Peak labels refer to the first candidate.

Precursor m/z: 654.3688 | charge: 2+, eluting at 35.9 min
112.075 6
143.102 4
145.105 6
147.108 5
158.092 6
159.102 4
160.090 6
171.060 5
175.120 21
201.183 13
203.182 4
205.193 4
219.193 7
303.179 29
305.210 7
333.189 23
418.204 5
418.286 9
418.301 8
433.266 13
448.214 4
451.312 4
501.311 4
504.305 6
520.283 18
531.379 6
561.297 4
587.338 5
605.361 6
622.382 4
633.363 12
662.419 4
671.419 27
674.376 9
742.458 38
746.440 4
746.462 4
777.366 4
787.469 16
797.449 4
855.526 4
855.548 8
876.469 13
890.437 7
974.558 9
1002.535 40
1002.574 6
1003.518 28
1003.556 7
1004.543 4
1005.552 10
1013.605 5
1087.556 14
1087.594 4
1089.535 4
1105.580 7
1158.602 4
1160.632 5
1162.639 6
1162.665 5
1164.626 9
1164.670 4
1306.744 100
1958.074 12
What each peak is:
m/z 175.120: y1
m/z 303.179: y2
m/z 418.204: y3
m/z 777.366: y6
m/z 890.437: y7
m/z 418.301: b1
m/z 531.379: b2
m/z 662.419: b3
m/z 1005.552: b6
m/z 158.092: y1-NH3
m/z 305.210: tag ion
Match: [iTRAQ8plex]-LLMLDDQR (confidence 90%)
Formula: C49[13C]7H98N15[15N]O17S | Monoisotopic mass: 1306.7222 Da | Mass error: +0.7 ppm | Matched intensity: 16% | Cleavages seen: 6 of 7 | Organism: Mus musculus | Neutral mass: 1306.723 Da | Order not fixed by the main ion series: L4-D5

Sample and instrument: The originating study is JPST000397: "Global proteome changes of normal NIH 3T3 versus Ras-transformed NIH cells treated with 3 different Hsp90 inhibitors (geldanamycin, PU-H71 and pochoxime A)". Source organism: Mus musculus. The sample: material: cultured fibroblast cells; time: 24 h treatment; medium: DMEM with 10% fetal bovine serum; mixed in run: normal NIH-3T3 and Ras-transformed NIH-3T3 cells treated with vehicle (DMSO), geldanamycin, PU-H71 or pochoxime A. The digest was prepared with trypsin. Instrument: TripleTOF 5600.